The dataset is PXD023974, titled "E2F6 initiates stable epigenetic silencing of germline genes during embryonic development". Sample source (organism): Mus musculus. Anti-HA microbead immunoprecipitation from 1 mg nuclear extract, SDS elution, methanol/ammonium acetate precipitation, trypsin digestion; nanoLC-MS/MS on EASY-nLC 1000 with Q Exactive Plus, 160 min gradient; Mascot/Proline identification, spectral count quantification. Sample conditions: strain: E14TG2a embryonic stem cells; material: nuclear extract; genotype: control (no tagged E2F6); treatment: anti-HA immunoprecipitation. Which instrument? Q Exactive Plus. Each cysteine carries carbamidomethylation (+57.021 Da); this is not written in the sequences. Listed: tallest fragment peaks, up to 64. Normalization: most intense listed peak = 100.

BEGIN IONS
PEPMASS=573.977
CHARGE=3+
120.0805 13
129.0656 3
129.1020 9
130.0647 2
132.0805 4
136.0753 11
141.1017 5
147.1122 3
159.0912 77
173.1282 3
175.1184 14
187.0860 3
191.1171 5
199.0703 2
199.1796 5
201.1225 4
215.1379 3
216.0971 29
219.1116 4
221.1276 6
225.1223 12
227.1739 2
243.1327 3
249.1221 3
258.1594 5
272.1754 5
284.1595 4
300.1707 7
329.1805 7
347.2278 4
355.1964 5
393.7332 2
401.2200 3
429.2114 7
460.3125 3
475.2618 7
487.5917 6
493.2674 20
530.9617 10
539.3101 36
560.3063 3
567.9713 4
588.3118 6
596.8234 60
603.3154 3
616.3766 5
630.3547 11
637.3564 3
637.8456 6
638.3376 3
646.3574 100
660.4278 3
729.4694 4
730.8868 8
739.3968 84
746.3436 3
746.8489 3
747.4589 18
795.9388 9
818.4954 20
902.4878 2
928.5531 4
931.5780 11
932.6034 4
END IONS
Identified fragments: y1 +R 175.12, y6 630.35, y7^2 +R 393.73, y8^2 +Y 475.26, y9^2 +K 539.31, y10^2 +D 596.82, y11^2 +V 646.36, y12^2 +W 739.40, y12^3 493.27, y13^2 +L 795.94, y13^3 530.96, b2 +[Acetyl]-SL 243.13, b3 +W 429.21, y10-17^2 588.31, y11-18^2 637.36, y12-17^2 730.89, b2-18 225.12, a2 215.14, a3 401.22, precursor-18^3 567.97, int(SL-28) 173.13, int(SL) 201.12, int(LW-28) 272.18, int(LW) 300.17, imm Y 136.08, imm W 159.09
Call: [Acetyl]-SLWVDKYRPSSLAR (0.99)
Molecular formula: C78H122N22O22 | Intensity explained: 69% | Stretches of unproven order: P9-A13